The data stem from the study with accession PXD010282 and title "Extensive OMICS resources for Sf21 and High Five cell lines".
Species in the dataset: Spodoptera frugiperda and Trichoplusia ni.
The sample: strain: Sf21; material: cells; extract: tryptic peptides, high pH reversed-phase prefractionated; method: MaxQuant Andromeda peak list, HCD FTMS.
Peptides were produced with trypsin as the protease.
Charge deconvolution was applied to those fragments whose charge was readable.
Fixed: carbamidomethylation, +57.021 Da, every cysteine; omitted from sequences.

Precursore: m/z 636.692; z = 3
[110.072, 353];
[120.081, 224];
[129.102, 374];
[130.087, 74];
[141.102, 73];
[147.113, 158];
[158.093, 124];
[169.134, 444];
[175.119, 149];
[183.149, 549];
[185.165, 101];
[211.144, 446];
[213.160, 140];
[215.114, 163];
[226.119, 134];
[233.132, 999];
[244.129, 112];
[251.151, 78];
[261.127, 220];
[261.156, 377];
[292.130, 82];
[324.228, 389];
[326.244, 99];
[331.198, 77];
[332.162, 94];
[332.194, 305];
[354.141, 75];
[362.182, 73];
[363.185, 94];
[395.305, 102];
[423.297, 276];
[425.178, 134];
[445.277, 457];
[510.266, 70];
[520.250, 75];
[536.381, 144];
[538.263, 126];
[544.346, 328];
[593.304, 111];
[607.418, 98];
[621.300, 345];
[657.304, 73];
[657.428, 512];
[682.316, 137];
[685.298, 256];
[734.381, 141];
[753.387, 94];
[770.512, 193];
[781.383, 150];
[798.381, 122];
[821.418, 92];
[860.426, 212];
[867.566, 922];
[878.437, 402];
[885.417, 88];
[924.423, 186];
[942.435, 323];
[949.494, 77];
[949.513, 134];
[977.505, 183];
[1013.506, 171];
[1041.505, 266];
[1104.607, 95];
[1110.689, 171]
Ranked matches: {"M(ox)IASEHLSGVPLLVLANK": "99%"}
Modified residues: oxidation on M1; Molecular formula: C85H146N22O25S; Theoretical neutral mass: 1907.0550 Da; Share of listed intensity explained: 78%; Bonds covered: 14 of 17; Organism: Spodoptera frugiperda; Residues the ladder does not order: M1-I2, S4-H6
Ion assignments: 110.072 [imm(H)], 129.102 [y1-H2O], 130.087 [y1-NH3], 147.113 [y1], 183.149 [internal PL-CO], 185.165 [internal LV-CO], 211.144 [internal PL], 213.160 [internal LV], 233.132 [a2], 244.129 [y2-NH3], 251.151 [internal HL], 261.127 [b2], 261.156 [y2], 324.228 [internal PLL], 326.244 [internal LLV], 332.162 [b3], 332.194 [y3], 354.141 [internal SEH], 423.297 [internal VPLL], 425.178 [internal ASEH], 445.277 [y4], 536.381 [internal PLLVL], 544.346 [y5], 607.418 [internal PLLVLA], 621.300 [b6-CH4SO], 657.304 [a6], 657.428 [y6], 685.298 [b6], 734.381 [b7-CH4SO], 770.512 [y7], 798.381 [b7], 821.418 [b8-CH4SO], 867.566 [y8], 878.437 [b9-CH4SO], 885.417 [b8], 924.423 [b9-H2O], 942.435 [b9], 977.505 [b10-CH4SO], 1013.506 [a10], 1041.505 [b10], 1110.689 [y11]